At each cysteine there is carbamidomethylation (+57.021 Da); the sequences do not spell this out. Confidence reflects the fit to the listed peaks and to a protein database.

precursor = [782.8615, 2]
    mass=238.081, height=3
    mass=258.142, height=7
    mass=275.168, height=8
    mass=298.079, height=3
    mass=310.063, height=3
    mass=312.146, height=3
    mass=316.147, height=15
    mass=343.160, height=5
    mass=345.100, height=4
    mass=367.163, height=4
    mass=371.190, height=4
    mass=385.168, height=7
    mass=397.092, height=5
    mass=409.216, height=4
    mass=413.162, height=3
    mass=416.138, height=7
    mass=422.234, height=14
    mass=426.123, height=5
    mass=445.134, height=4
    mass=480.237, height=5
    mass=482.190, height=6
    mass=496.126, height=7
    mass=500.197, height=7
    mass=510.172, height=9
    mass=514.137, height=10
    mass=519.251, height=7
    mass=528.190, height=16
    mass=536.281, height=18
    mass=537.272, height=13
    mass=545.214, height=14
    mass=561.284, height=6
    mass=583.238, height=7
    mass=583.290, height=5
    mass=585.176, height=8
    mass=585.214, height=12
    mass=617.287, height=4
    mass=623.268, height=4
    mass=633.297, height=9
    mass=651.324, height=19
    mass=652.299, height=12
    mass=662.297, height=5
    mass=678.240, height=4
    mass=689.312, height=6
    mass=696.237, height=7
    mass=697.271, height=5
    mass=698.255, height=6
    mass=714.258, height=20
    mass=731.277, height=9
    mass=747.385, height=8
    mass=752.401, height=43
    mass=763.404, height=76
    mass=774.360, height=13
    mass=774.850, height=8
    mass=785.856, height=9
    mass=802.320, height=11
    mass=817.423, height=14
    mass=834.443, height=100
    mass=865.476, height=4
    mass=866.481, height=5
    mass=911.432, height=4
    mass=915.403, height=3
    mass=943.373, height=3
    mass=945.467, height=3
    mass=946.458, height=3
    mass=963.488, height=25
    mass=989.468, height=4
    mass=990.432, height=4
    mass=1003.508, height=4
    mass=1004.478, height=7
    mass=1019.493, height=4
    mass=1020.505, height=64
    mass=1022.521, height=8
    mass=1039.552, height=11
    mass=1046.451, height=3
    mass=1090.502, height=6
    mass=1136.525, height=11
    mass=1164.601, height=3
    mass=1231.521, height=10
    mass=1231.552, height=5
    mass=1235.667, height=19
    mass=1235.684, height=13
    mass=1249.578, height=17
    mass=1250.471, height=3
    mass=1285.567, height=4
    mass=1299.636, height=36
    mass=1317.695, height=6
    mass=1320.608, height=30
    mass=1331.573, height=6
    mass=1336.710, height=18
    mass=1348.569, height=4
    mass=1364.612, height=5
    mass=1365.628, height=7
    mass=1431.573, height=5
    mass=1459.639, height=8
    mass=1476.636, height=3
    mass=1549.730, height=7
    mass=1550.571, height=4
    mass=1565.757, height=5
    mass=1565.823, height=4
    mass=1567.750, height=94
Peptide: SLDNN[Deamidated]GEALNNFQK
Probability correct: 60%
Alternatives: SLDN[Deamidated]NGEALNNFQK (prob. 35%)
The doubt is over which residue is modified.
From protein: Epididymal-specific lipocalin-5 (Lcn5, A2AJB7)
Location: 149-162
Species: Mus musculus
Observed mass: 1563.708 Da
Fragment annotation, assuming the first: 834.443 y7, 763.404 y6, 1020.505 y9, 963.488 y8, 714.258 b7-NH3, 536.281 y4, 1249.578 y11, 528.190 b5-NH3, 316.147 b3, 545.214 b5, 817.423 y7-NH3, 422.234 y3, 774.360 parent-NH3++, 585.214 b6-NH3, 802.320 b8, 633.297 y5-NH3, 731.277 b7, 275.168 y2, 258.142 y2-NH3, 416.138 internal NN[Deamidated]GE, 519.251 y4-NH3, 1364.612 y12, 343.160 internal LDN, 1231.552 y11-H2O, 371.190 internal GEAL, 345.100 internal DNN[Deamidated], 409.216 y7-NH3++, 413.162 b4-NH3, 915.403 b9, 946.458 y8-NH3, 945.467 y8-H2O

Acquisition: Taxonomy: Mus musculus. The peptides come from proteins digested with trypsin. MS used: timsTOF Pro. The software merged each recognised isotope cluster into one peak at charge 1.